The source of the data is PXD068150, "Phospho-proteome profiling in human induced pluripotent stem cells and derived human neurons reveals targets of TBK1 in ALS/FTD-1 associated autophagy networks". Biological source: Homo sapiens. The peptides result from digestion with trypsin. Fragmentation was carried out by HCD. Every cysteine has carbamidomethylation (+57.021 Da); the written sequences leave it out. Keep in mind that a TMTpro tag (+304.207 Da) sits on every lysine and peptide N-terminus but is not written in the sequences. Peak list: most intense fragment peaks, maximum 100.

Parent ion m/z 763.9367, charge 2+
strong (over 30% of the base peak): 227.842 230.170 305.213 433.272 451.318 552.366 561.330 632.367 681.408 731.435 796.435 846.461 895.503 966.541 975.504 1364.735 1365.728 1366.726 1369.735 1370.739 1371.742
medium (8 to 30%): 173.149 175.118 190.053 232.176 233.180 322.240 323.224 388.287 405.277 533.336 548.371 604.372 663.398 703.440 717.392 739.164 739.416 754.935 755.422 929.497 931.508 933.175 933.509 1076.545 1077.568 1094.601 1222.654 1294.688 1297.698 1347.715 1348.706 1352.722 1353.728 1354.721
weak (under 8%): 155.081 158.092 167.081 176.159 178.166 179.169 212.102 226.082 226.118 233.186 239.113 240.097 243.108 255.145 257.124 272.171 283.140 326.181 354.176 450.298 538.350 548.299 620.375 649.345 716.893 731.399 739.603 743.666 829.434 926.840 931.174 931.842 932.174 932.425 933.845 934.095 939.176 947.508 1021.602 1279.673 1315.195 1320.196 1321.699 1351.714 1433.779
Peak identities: 451.318 -> y1 | 552.366 -> y2 | 681.408 -> y3 | 796.435 -> y4 | 895.503 -> y5 | 966.541 -> y6 | 1094.601 -> y7 | 433.272 -> b1 | 561.330 -> b2 | 632.367 -> b3 | 731.435 -> b4 | 846.461 -> b5 | 975.504 -> b6 | 1076.545 -> b7 | 663.398 -> y3-H2O | 1077.568 -> y7-NH3 | 829.434 -> b5-NH3 | 405.277 -> a1 | 533.336 -> a2 | 604.372 -> a3 | 703.440 -> a4 | 947.508 -> a6 | 754.935 -> p-H2O²⁺ | 755.422 -> p-NH3²⁺ | 305.213 -> whole tag
Best hit: QQAVDETK, probability 0.99
Modified residues: only the fixed ones
Intensity explained: 44%
Bonds covered: 7 of 7
Organism: Homo sapiens
Residues the ladder does not order: none